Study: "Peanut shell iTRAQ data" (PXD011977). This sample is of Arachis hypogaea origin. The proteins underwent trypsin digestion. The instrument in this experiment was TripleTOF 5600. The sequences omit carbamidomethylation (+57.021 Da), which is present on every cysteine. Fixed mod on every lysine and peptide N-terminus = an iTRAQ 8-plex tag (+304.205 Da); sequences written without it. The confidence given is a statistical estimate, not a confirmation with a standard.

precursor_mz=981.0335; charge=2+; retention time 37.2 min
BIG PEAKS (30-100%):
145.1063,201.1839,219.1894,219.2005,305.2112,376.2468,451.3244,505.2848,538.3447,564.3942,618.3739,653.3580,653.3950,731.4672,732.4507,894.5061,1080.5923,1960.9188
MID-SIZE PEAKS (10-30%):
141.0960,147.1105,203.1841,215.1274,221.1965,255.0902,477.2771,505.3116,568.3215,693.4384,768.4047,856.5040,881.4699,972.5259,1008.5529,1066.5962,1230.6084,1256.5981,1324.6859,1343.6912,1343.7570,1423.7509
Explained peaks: {"y1+": 451.3244, "y2+": 538.3447, "y3+": 653.3950, "y4+": 768.4047, "y5+": 881.4699, "y8+": 1230.6084, "y9+": 1343.6912, "b1+": 376.2468, "b2+": 505.2848, "b3+": 618.3739, "b4+": 731.4672, "b5+": 894.5061, "b7+": 1080.5923, "b10+": 1423.7509, "precursor-NH3++": 972.5259, "cleaved tag": 305.2112}
Assignment: AEILYN[Deamidated]AIDDSK
Estimated probability: 0.30
Next best: none of these [0.70]
Observed mass: 1960.052 Da